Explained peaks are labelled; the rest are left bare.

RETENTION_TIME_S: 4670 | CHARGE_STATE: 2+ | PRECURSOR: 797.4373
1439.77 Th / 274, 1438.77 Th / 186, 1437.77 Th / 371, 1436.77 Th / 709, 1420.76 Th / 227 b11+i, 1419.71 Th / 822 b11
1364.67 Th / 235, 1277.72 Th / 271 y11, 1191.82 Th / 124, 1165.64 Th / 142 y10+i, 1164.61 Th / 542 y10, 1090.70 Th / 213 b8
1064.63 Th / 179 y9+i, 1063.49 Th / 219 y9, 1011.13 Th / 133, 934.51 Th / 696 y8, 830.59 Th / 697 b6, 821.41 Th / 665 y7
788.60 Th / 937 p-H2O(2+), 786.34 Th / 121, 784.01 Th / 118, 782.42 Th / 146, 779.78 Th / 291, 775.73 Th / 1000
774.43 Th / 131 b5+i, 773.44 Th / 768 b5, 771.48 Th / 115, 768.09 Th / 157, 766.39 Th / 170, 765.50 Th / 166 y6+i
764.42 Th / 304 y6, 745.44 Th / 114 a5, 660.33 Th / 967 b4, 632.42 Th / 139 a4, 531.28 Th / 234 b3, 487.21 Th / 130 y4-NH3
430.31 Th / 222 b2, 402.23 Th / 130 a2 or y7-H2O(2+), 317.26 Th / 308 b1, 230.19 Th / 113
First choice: (+229.16)-SITELGPYTLDR
Reliability: confident, 99%
Elemental formula: C68[13C]4H117N16[15N]O23
Mass error: -0.8 ppm
Explained intensity: 68%
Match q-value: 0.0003
Protein match: Mucin-16 (MUC16, Q8WXI7)
Peptide ends: one end was not made by the enzyme

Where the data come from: organism=Homo sapiens. BALF supernatant filtered, concentrated, albumin/IgG depleted, acetone precipitated, FASP trypsin digestion, TMT 10-plex labelling, pooled, C18 StageTip high-pH fractionation (10 fractions); nanoLC C18, Orbitrap Fusion Lumos, positive DDA SPS-MS3. The sample: material: bronchoalveolar lavage fluid supernatant; mixed groups: active TB pretreatment and end of treatment in one TMT set; extract: albumin and IgG depleted, C18 StageTip fractionated peptides; fraction: fraction 5. Protease: trypsin. The peptide ions were fragmented by CID; the mass spectrometer was Orbitrap Fusion Lumos. The fragment scans are low resolution (about ±0.5 m/z).